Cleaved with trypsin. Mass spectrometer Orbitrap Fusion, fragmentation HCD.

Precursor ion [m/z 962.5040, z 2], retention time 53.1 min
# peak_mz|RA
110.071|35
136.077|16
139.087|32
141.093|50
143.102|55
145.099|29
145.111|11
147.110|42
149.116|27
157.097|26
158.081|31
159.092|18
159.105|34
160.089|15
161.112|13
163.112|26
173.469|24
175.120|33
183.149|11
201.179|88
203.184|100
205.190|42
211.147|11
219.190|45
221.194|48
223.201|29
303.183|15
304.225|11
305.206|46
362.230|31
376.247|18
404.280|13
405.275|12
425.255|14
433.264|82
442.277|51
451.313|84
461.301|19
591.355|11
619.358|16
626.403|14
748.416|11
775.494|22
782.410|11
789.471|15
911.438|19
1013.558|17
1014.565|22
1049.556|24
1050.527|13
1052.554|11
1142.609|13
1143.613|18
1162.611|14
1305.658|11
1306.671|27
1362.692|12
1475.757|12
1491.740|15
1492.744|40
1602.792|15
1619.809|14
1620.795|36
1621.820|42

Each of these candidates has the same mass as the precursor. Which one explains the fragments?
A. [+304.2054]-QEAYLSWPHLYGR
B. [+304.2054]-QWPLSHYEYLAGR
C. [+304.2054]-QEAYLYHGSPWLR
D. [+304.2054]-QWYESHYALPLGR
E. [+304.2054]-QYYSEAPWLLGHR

D.

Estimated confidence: near certain
Peaks accounted for: imm. H (110.071); imm. Y (136.077); imm. W (159.092); y1 (175.120); a1 (405.275); y4-NH3 (425.255); b1 (433.264); y4 (442.277); a2 (591.355); b2 (619.358); y6 (626.403); b3 (782.410); y7 (789.471); b4 (911.438); y9 (1013.558); y9 isotope (1014.565); y10 (1142.609); y10 isotope (1143.613); y11 (1305.658); y12 (1491.740)